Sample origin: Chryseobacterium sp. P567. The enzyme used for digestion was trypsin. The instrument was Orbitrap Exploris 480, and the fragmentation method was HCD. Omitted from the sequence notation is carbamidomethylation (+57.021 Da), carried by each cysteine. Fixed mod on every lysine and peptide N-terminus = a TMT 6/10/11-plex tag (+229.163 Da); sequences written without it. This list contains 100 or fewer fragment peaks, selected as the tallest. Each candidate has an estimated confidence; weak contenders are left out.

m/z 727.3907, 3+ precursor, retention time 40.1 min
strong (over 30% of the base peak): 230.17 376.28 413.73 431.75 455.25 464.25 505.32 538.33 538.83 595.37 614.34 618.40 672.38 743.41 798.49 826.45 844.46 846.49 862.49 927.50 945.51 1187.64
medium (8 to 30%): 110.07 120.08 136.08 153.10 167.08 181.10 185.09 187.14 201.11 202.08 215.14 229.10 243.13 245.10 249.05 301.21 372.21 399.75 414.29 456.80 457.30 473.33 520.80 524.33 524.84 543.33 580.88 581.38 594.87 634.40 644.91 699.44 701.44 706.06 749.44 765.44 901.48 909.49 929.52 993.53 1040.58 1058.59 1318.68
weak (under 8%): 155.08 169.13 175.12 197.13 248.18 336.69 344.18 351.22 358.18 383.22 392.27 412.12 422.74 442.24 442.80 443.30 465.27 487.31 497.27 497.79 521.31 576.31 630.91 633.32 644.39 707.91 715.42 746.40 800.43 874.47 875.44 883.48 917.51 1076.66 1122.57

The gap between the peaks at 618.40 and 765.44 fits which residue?
The peaks are 147.04 apart, matching methionine (M) with oxidation with residue mass 147.04.

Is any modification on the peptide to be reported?
Reportable modification: yes; oxidation on M12.

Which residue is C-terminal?
K (lysine).

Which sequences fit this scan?
- AIEEATTLEMPM(+15.99)LEK | firm, 99%

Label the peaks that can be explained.
y(1) at 376.28; y(2) at 505.32; y(3) at 618.40; y(4) at 765.44; y(4)++ at 383.22; y(5) at 862.49; y(5)++ at 431.75; y(6) at 993.53; y(6)++ at 497.27; y(7) at 1122.57; b(1) at 301.21; b(2) at 414.29; b(3) at 543.33; b(4) at 672.38; b(5) at 743.41; b(6) at 844.46; b(7) at 945.51; b(8) at 1058.59; b(9) at 1187.64; b(10) at 1318.68; y(2)-H2O at 487.31; y(4)-CH4SO at 701.44; y(4)-CH4SO++ at 351.22; y(5)-CH4SO at 798.49; y(5)-CH4SO++ at 399.75; y(6)-CH4SO++ at 465.27; b(6)-H2O at 826.45; b(7)-H2O at 927.50; b(8)-H2O at 1040.58; a(5) at 715.42; a(7) at 917.51; p-CH4SO+++ at 706.06; internal TL-CO at 187.14; internal TL-H2O at 197.13; internal MP-CO at 201.11; internal TL at 215.14; internal MP at 229.10; internal IE at 243.13; internal PM(+15.99) at 245.10; internal TLE at 344.18; internal PM(+15.99)L at 358.18; cleaved tag at 230.17

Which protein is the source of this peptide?
MotA/TolQ/ExbB proton channel family protein (EG352_12705, A0AAD0YX51, Chryseobacterium indologenes), residues 176 to 190; it is shared, with other genes numbering 4.

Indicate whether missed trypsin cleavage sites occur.
Missed cleavages: none.

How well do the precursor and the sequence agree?
That is an error of -0.9 ppm, since the calculated m/z is 727.3913.